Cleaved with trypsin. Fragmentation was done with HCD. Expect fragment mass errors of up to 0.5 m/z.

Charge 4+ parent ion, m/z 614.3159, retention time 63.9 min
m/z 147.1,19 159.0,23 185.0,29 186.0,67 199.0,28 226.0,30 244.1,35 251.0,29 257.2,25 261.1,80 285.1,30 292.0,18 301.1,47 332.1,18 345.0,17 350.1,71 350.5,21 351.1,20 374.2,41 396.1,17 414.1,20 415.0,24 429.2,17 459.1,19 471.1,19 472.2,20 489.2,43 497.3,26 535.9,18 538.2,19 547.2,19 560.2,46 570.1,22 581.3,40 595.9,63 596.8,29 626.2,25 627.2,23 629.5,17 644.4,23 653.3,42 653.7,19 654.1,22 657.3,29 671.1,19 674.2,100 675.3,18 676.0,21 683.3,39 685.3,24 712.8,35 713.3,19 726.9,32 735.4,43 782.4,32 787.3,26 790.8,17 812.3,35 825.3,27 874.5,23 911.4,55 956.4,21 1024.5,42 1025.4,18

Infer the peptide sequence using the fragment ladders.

The uncharged mass of the precursor at m/z 614.3159 (4+) is 2453.234 Da.

From the C-terminus, the y series, with water plus one proton (19.018) as its origin:
y1 147.1: +128.1 = K/Q
y2 261.1: +114.0 = N
y3 374.2: +113.1 = L/I
y4 489.2: +115.0 = D
y5 560.2: +71.0 = A
y6 674.2: +114.0 = N
y7 787.3: +113.1 = L/I
y8 874.5: +87.2 = S
From: last y ion; to: whole peptide (MH+); difference: 1579.7 = a gap, left open

The b-ion series, read from the N-terminus, with a start of 1.007 (one proton):
b? 350.1: +349.1 = a gap consistent with W + Y
b? 497.3: +147.2 = F
b? 626.2: +128.9 = E
b? 683.3: +57.1 = G
b? 782.4: +99.1 = V
b? 911.4: +129.0 = E
b? 1024.5: +113.1 = L/I

The complement of y 874.5 lies 556.2 from b 1024.5: a gap, left open

Together the steps give {349.1}FEGVEL{556.2}SLNADLN(K/Q), with each open stretch written as its mass. L stands for leucine or isoleucine, which have the same mass.

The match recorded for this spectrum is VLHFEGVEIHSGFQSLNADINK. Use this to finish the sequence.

349.1 Da is VLH, whose residues add up to 349.211.
556.2 Da is HSGFQ, whose residues add up to 556.239.
Peptide mass: 2453.234 Da (calculated).

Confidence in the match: near certain, 99%
Assigned peaks: y1+ = 147.1; a2+ = 185.0; y2+ = 261.1; b3-H2O+ = 332.1; b3+ = 350.1; y3+ = 374.2; y4-NH3+ = 472.2; y4+ = 489.2; b4+ = 497.3; y5+ = 560.2; b10++ = 581.3; b5+ = 626.2; b12-H2O++ = 644.4; b12++ = 653.3; y6-NH3+ = 657.3; y6+ = 674.2; y6+ isotope = 675.3; b6+ = 683.3; b13++ = 726.9; b7+ = 782.4; y7+ = 787.3; b14++ = 790.8; b15-H2O++ = 825.3; y8+ = 874.5; b8+ = 911.4; b9+ = 1024.5; b9+ isotope = 1025.4